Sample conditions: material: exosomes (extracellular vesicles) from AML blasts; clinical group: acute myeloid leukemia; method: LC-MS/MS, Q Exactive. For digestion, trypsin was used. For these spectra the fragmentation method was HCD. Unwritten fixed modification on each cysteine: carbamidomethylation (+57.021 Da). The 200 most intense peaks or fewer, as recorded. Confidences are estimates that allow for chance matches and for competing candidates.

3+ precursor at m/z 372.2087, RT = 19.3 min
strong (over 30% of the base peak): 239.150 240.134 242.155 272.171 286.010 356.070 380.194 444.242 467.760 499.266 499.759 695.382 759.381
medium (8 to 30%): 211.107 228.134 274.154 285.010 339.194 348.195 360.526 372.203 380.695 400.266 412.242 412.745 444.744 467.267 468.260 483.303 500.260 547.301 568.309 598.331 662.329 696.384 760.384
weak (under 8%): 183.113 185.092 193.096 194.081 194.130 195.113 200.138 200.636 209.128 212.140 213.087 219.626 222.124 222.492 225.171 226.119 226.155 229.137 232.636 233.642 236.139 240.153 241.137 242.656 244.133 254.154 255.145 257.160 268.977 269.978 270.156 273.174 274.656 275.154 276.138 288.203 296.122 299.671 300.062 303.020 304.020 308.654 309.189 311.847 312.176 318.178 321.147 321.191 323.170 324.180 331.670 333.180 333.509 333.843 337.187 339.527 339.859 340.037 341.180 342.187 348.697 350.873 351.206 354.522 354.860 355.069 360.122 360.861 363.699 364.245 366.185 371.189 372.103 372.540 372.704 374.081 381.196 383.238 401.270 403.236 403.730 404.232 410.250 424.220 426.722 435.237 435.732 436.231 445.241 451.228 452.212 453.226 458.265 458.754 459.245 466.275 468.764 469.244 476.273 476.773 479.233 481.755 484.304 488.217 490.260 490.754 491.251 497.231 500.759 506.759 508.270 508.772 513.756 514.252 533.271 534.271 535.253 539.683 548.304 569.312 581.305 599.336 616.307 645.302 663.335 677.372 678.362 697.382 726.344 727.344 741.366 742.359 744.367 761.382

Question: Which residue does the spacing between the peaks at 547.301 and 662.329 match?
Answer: The gap comes to 115.028. The residue that fits is aspartate (D), residue mass 115.027.

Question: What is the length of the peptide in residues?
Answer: The peptide has 9 residues.

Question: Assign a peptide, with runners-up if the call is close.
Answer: VQKPDM[+15.9949]KPR
Assignment confidence: near certain
Not ruled out: none close

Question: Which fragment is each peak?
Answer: int PD-CO 185.092; a2 200.138; y3++ 200.636; b2-NH3 211.107; int PD 213.087; int KP 226.155; b2 228.134; b2 13C 229.137; y4-CH4SO++ 242.155; y4-CH4SO++ 13C 242.656; y2-NH3 255.145; int QK 257.160; y2 272.171; y2 13C 273.174; y4++ 274.154; y4++ 13C 274.656; y4++ 13C2 275.154; int M[+15.9949]K 276.138; y5-CH4SO++ 299.671; y5++ 331.670; int KPD 341.180; y6-CH4SO++ 348.195; y6-CH4SO++ 13C 348.697; precursor-CH4SO+++ 350.873; precursor-CH4SO+++ 13C 351.206; int PDM[+15.9949] 360.122; precursor+++ 372.203; precursor+++ 13C 372.540; y6++ 380.194; y6++ 13C 380.695; y6++ 13C2 381.196; y3-NH3 383.238; y3 400.266; y3 13C 401.270; y7-CH4SO++ 412.242; y7-CH4SO++ 13C 412.745; y7-H2O++ 435.237; y7-NH3++ 435.732; y7-NH3++ 13C 436.231; y7++ 444.242; y7++ 13C 444.744; y7++ 13C2 445.241; int QKPD 469.244; y8-CH4SO++ 476.273; y8-CH4SO++ 13C 476.773; y4-CH4SO 483.303; y4-CH4SO 13C 484.304; int KPDM[+15.9949] 488.217; y8-H2O++ 499.266; y8-NH3++ 499.759; y8-NH3++ 13C 500.260; y8-NH3++ 13C2 500.759; y8++ 508.270; y8++ 13C 508.772; y4 547.301; y4 13C 548.304; b5 568.309; b5 13C 569.312; y5-CH4SO 598.331; y5-CH4SO 13C 599.336; y5-NH3 645.302; y5 662.329; y5 13C 663.335; y6-CH4SO 695.382; y6-CH4SO 13C 696.384; y6-CH4SO 13C2 697.382; y6-H2O 741.366; y6-NH3 742.359; y6 759.381; y6 13C 760.384; y6 13C2 761.382

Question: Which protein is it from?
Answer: Cathepsin W (CTSW, P56202), residues 363 to 371.

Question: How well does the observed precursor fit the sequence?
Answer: +7.0 ppm, based on a calculated m/z of 372.2061.

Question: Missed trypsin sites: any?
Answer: Missed sites: 0.

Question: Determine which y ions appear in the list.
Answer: y2, y3, y4, y5, y6, y7 and y8.